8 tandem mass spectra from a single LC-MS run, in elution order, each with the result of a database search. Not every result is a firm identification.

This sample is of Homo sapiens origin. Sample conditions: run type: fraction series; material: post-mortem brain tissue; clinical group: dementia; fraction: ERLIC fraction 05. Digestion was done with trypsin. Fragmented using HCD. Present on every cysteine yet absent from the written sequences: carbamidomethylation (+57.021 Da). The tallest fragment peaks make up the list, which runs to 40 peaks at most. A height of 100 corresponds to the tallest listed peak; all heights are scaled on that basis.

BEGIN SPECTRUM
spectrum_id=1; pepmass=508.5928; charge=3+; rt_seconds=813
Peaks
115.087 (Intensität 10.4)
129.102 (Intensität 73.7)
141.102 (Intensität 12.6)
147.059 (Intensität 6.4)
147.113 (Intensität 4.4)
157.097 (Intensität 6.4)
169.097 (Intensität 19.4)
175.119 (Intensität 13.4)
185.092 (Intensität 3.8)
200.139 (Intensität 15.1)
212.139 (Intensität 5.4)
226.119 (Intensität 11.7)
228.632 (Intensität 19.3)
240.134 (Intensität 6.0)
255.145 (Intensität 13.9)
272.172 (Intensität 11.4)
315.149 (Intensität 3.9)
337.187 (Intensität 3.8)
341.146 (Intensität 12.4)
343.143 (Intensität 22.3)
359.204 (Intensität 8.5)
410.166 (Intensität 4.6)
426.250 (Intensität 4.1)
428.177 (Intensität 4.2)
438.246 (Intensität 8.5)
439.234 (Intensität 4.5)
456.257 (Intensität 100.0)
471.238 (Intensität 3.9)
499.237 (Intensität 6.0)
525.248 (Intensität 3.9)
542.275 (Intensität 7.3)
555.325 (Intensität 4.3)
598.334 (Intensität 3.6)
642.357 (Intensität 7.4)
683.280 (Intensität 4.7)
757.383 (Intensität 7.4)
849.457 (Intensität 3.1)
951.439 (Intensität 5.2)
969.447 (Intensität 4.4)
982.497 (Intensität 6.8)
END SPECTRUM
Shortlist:
* [+43.0058]-AKPAMPQDSVPSPR, near certain, 99%
Backbone bonds with an ion: 8 of 13 | Protein's organism: Homo sapiens
Assigned peaks:
- y1, 175.119
- y2, 272.172
- y3, 359.204
- y4, 456.257
- y4^2+, 228.632
- y5, 555.325
- y6, 642.357
- y7, 757.383
- y9, 982.497
- b5, 542.275
- b9, 969.447
- y2-NH3, 255.145
- y4-H2O, 438.246
- y4-NH3, 439.234
- b2-NH3, 226.119
- b5-NH3, 525.248
- b9-H2O, 951.439
- internal PA-CO, 141.102
- internal PS-CO, 157.097
- internal PA, 169.097
- internal PS, 185.092
- internal PQD, 341.146
- internal PQDS, 428.177

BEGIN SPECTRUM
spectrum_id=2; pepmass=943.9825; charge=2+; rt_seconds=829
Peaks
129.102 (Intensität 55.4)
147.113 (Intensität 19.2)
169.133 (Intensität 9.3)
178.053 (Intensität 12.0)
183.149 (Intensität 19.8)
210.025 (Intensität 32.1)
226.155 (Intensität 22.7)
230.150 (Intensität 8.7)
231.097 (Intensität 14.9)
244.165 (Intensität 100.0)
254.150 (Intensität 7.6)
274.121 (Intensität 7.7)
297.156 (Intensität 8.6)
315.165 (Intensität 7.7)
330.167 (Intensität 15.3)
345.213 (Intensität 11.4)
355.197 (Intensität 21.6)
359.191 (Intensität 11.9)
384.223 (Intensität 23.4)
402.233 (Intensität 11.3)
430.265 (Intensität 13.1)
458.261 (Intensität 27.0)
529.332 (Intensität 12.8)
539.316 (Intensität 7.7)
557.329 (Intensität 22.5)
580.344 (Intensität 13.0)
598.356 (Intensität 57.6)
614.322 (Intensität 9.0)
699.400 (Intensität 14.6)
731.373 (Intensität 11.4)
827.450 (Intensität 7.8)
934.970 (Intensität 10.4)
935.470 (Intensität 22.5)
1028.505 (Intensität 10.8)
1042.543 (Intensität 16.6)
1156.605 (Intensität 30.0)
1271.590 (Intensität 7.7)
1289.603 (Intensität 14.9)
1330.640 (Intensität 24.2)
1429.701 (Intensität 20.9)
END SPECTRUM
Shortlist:
* [+43.0058]-KTEVVMNSQQTPVGTPK, near certain, 99%
Backbone bonds with an ion: 9 of 16 | Protein's organism: Homo sapiens
Assigned peaks:
- y1, 147.113
- y2, 244.165
- y3, 345.213
- y4, 402.233
- y6, 598.356
- y7, 699.400
- y8, 827.450
- y10, 1042.543
- y11, 1156.605
- b6, 731.373
- b11, 1289.603
- y1-H2O, 129.102
- y2-H2O, 226.155
- y4-H2O, 384.223
- y6-H2O, 580.344
- b11-H2O, 1271.590
- precursor-H2O^2+, 934.970
- precursor-NH3^2+, 935.470
- internal TE, 231.097
- internal PVG, 254.150
- internal TEV, 330.167
- internal TPVG, 355.197

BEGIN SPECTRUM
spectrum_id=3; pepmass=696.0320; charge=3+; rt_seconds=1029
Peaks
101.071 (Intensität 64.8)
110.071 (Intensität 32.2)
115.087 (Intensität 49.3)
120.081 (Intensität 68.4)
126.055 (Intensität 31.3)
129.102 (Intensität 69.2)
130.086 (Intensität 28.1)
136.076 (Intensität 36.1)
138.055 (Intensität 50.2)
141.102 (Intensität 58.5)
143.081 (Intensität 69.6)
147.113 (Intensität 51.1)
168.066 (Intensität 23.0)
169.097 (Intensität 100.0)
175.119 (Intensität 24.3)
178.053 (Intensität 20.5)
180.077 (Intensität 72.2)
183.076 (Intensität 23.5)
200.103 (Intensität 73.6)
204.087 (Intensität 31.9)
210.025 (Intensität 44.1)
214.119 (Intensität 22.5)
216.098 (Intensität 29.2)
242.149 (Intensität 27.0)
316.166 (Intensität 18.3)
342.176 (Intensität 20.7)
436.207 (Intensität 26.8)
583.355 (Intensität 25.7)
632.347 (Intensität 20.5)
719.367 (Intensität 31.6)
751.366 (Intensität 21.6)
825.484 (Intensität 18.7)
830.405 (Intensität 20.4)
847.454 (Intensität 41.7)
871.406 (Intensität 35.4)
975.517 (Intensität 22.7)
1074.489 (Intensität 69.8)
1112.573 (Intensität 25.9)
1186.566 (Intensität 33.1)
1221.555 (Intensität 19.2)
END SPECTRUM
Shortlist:
* AAAQLLQ[+0.9840]SQAQQSGAQQTKK, long shot, 30%
* AAAQLLQSQAQ[+0.9840]QSGAQQTKK, long shot, 30%
* AAAQLLQSQ[+0.9840]AQQSGAQQTKK, long shot, 25%
Protein's organism: Homo sapiens
Assigned peaks for the leading candidate:
- y1, 147.113
- y8, 847.454
- y9, 975.517
- b2, 143.081
- b3, 214.119
- b4, 342.176
- y1-H2O, 129.102
- y1-NH3, 130.086
- y14-NH3^2+, 751.366
- a2, 115.087
- internal SGA, 216.098
- imm. Q, 101.071

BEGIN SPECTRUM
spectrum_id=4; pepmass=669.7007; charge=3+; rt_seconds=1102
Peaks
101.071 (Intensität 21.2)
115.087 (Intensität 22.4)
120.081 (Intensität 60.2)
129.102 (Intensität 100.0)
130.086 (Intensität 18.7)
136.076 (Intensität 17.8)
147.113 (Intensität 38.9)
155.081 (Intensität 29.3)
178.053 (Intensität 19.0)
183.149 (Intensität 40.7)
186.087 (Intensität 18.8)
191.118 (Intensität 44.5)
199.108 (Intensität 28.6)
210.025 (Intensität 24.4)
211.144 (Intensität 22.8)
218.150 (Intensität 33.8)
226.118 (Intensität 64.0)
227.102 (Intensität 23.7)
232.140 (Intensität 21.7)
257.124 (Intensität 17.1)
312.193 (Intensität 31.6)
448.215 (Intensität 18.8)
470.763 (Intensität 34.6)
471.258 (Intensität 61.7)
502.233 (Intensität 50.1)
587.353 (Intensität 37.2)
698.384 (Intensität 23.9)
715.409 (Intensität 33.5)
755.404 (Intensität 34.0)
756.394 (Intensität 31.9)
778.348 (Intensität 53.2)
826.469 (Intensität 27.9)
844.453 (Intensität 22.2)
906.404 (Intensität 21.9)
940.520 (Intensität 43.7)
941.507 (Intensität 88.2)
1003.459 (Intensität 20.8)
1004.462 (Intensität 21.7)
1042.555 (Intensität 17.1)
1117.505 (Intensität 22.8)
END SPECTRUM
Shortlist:
* LKEQGQAPITPQ[+0.9840]QGQALAK, very likely, 90%
Backbone bonds with an ion: 8 of 18 | Protein's organism: Homo sapiens
Assigned peaks:
- y1, 147.113
- y2, 218.150
- y6, 587.353
- y7, 715.409
- y8, 844.453
- y9, 941.507
- y9^2+, 471.258
- y10, 1042.555
- b7, 755.404
- y1-H2O, 129.102
- y1-NH3, 130.086
- y7-NH3, 698.384
- internal GQA, 257.124
- internal PIT, 312.193
- imm. Q, 101.071

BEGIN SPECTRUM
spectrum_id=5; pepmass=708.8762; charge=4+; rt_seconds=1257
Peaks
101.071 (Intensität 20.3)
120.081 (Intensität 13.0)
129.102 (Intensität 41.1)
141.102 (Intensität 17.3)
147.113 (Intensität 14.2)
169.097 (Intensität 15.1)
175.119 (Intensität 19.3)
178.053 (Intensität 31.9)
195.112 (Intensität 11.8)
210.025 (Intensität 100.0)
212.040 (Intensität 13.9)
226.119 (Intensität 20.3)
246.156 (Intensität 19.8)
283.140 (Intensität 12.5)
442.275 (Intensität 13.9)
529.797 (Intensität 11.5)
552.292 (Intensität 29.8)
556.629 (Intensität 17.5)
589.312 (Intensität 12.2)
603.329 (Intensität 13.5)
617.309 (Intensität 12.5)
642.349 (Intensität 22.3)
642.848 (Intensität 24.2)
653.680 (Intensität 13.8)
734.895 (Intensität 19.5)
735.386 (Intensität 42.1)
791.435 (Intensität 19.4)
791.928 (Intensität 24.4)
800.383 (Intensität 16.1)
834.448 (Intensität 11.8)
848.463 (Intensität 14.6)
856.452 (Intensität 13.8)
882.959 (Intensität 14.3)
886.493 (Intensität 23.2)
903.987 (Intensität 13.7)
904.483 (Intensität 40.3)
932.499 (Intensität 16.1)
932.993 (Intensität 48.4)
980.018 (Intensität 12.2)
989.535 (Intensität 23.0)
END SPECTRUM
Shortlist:
* SAKSPGQAQLGPQLGQPQ[+0.9840]PRPPPQGGPR, toss-up, 45%
* SAKSPGQAQLGPQLGQ[+0.9840]PQPRPPPQGGPR, long shot, 35%
* SAKSPGQAQLGPQ[+0.9840]LGQPQPRPPPQGGPR, long shot, 10%
Protein's organism: Homo sapiens
Assigned peaks for the leading candidate:
- y1, 175.119
- y10^2+, 529.797
- y12^2+, 642.848
- y14^2+, 735.386
- y15^2+, 791.928
- y17^2+, 904.483
- y17^3+, 603.329
- y18^2+, 932.993
- y19^2+, 989.535
- internal PGQ, 283.140
- imm. Q, 101.071

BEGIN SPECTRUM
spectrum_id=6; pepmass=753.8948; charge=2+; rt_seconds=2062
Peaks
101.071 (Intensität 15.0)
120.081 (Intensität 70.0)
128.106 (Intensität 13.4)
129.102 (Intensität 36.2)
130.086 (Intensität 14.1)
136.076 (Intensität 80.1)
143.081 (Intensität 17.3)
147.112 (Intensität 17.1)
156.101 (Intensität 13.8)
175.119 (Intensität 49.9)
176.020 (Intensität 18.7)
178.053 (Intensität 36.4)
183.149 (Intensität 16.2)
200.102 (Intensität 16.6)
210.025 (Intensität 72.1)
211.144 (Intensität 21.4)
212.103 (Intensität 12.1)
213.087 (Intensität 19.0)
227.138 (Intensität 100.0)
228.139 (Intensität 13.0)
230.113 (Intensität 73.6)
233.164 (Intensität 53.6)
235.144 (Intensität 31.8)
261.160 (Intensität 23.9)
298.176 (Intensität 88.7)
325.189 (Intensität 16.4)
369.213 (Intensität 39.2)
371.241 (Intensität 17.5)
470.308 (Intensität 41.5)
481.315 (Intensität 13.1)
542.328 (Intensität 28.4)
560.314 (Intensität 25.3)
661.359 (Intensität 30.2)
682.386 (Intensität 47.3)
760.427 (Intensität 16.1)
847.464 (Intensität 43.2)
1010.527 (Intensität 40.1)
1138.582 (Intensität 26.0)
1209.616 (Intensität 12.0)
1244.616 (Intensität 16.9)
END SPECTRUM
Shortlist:
* [+42.0106]-IAAAQYSVTGSAVAR, very likely, 90%
Backbone bonds with an ion: 10 of 14 | Protein's organism: Homo sapiens
Assigned peaks:
- y1, 175.119
- y6, 560.314
- y7, 661.359
- y8, 760.427
- y9, 847.464
- y10, 1010.527
- y11, 1138.582
- y12, 1209.616
- b1, 156.101
- b2, 227.138
- b3, 298.176
- b4, 369.213
- b13-NH3, 1244.616
- a1, 128.106
- internal AA, 143.081
- internal AQ, 200.102
- imm. Q, 101.071
- imm. Y, 136.076

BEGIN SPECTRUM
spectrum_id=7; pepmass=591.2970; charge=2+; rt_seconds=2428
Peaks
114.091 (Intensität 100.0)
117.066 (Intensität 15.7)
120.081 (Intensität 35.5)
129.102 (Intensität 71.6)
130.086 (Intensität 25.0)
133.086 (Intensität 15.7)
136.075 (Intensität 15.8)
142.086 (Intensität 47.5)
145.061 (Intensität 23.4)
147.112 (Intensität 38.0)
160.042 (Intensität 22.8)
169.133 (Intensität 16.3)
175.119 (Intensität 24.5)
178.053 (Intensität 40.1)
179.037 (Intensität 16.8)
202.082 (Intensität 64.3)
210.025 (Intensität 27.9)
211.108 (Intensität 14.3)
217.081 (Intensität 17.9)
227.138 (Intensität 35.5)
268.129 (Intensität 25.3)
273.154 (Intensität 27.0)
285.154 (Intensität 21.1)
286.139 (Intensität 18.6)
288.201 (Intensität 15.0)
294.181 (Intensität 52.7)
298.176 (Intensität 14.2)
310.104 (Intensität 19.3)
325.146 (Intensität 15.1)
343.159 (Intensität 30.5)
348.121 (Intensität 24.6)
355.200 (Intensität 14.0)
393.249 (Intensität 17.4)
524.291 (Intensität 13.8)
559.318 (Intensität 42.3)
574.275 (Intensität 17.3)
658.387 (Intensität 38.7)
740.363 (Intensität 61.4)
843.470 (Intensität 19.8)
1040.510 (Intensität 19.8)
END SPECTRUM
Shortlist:
* [+42.0106]-VSGGVSEMVFK, near certain, 99%
Backbone bonds with an ion: 8 of 10 | Protein's organism: Homo sapiens
Assigned peaks:
- y1, 147.112
- y2, 294.181
- y3, 393.249
- y4, 524.291
- y6, 740.363
- y10, 1040.510
- b1, 142.086
- b3, 286.139
- b4, 343.159
- y1-H2O, 129.102
- y1-NH3, 130.086
- b2-H2O, 211.108
- b3-H2O, 268.129
- a1, 114.091
- internal SG-CO, 117.066
- internal SG, 145.061
- internal SGG, 202.082
- internal SE, 217.081
- internal SEM, 348.121
- imm. F, 120.081

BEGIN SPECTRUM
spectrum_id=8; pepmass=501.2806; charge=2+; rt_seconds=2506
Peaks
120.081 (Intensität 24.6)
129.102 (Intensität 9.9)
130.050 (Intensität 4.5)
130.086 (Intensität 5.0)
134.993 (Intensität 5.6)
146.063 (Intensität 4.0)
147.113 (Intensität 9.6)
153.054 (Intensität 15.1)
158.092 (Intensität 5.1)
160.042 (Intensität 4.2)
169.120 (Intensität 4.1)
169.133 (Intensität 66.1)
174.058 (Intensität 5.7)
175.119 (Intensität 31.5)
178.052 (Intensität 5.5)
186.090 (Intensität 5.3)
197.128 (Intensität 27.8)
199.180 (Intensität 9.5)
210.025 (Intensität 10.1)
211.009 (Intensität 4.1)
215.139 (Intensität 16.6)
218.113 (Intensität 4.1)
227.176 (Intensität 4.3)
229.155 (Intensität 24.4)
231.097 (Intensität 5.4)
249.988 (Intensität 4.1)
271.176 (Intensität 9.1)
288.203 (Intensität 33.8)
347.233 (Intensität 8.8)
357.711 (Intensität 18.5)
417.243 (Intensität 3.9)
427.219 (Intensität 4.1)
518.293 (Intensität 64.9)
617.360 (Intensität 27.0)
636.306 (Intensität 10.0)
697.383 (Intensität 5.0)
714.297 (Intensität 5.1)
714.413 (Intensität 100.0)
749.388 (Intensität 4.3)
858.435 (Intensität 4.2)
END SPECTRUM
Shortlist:
* [+43.0058]-MIPVTELR, very likely, 90%
Backbone bonds with an ion: 6 of 7 | Protein's organism: Homo sapiens
Assigned peaks:
- y1, 175.119
- y2, 288.203
- y3, 417.243
- y4, 518.293
- y5, 617.360
- y6, 714.413
- y6^2+, 357.711
- y1-NH3, 158.092
- y2-NH3, 271.176
- y6-NH3, 697.383
- internal PV-CO, 169.133
- internal PV, 197.128
- internal TE, 231.097
- internal PVTE, 427.219